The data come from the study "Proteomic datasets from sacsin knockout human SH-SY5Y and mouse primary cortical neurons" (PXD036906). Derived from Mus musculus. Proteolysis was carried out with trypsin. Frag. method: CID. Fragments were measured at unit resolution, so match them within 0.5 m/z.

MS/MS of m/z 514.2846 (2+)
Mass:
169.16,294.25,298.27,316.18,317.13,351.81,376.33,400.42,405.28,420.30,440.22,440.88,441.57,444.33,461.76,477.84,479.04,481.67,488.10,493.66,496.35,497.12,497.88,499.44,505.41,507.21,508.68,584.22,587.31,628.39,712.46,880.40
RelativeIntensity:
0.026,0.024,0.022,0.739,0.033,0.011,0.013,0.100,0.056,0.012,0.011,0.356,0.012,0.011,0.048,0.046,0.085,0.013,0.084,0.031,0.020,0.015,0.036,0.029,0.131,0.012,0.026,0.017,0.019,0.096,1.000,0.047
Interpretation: [TMT6plex]-GIPSQPAE
P(correct): 98%
Alternatives: none
Monoisotopic mass: 1026.5549 Da; Mass error: -0.2 ppm; Backbone bonds with an ion: 3 of 7; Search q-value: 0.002; Observed mass: 1026.555 Da
Fragment matches:
y3-18: 298.27
y3: 316.18
b2: 400.42
parent-18^2: 505.41
y6: 628.39
b5: 712.46
b7: 880.40